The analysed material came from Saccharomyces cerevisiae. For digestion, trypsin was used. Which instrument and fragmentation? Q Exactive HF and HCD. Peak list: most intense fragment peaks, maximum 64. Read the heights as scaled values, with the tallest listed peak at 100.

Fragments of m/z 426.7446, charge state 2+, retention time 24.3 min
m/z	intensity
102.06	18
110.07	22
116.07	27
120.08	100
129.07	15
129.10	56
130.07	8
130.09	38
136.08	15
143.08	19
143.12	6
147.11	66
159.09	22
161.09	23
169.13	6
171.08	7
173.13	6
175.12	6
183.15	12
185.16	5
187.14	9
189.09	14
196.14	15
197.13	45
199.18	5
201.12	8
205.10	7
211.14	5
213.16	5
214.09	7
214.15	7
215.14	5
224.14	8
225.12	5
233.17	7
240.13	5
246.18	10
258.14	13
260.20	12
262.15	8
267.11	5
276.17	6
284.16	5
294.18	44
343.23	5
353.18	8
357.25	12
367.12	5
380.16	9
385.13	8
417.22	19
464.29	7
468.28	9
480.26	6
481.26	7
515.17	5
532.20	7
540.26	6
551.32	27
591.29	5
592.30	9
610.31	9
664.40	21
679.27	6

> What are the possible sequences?
STLSGLFK (high, 99%)

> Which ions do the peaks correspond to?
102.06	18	unassigned
110.07	22	unassigned
116.07	27	unassigned
120.08	100	imm. F
129.07	15	unassigned
129.10	56	y1-H2O
130.07	8	unassigned
130.09	38	y1-NH3
136.08	15	unassigned
143.08	19	unassigned
143.12	6	unassigned
147.11	66	y1
159.09	22	unassigned
161.09	23	a2
169.13	6	unassigned
171.08	7	b2-H2O
173.13	6	unassigned
175.12	6	unassigned
183.15	12	unassigned
185.16	5	unassigned
187.14	9	unassigned
189.09	14	b2
196.14	15	unassigned
197.13	45	unassigned
199.18	5	unassigned
201.12	8	unassigned
205.10	7	unassigned
211.14	5	unassigned
213.16	5	unassigned
214.09	7	unassigned
214.15	7	unassigned
215.14	5	unassigned
224.14	8	unassigned
225.12	5	unassigned
233.17	7	unassigned
240.13	5	int LSG-H2O
246.18	10	unassigned
258.14	13	int LSG
260.20	12	unassigned
262.15	8	unassigned
267.11	5	unassigned
276.17	6	y2-H2O
284.16	5	b3-H2O
294.18	44	y2
343.23	5	unassigned
353.18	8	unassigned
357.25	12	unassigned
367.12	5	unassigned
380.16	9	unassigned
385.13	8	unassigned
417.22	19	unassigned
464.29	7	y4
468.28	9	unassigned
480.26	6	unassigned
481.26	7	unassigned
515.17	5	unassigned
532.20	7	unassigned
540.26	6	unassigned
551.32	27	y5
591.29	5	unassigned
592.30	9	unassigned
610.31	9	unassigned
664.40	21	y6
679.27	6	unassigned

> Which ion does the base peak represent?
The peak at m/z 120.08 is assigned to imm. F, which represents the immonium ion of phenylalanine.

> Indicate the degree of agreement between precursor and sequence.
Taking 426.7449 as the calculated m/z, the error equals -0.7 ppm.

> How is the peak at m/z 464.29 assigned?
m/z: 464.29 | Ion: y4 | Description: the last 4 residues (GLFK), charge 1+